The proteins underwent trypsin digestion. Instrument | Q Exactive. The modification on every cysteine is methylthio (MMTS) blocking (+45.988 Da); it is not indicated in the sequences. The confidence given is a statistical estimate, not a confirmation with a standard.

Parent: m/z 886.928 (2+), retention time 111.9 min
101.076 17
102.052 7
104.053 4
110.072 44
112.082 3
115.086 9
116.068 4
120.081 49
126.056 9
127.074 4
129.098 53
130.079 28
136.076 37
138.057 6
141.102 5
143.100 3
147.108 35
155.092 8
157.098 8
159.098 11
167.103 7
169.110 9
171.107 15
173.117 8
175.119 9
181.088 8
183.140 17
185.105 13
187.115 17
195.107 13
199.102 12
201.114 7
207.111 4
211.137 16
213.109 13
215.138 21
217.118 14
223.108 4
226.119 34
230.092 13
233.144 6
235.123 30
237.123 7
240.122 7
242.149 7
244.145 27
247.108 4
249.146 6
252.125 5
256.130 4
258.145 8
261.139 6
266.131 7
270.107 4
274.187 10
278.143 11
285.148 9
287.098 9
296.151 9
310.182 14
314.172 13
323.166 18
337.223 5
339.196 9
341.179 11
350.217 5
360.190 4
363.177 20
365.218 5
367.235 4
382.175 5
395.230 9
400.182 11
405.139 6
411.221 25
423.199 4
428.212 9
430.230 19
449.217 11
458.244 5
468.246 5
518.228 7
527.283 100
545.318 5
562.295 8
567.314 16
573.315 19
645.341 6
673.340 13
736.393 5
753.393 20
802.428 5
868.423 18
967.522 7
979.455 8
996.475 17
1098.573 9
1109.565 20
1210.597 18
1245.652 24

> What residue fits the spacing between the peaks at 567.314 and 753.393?
The spacing of 186.079 matches tryptophan (W), whose residue mass is 186.079.

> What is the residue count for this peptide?
15 amino acid residues.

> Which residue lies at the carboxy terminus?
K, lysine.

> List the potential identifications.
1. LGNDYTLQDWGVTYK, probability 99%

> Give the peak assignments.
136.076: Imm-Y, 310.182: y2+, 382.175: b4-H2O+, 400.182: b4+, 411.221: y3+, 567.314: y5+, 753.393: y6+, 868.423: y7+, 979.455: y8-NH3+, 996.475: y8+, 1109.565: y9+, 1210.597: y10+

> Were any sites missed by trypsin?
It has none.

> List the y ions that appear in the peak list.
y2, y3, y5, y6, y7, y8, y9 and y10.

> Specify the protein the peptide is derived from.
GMC family oxidoreductase (BGG17_09300, A0A5T0F960), residues 129 to 143 (not unique: other genes encoding it, 26).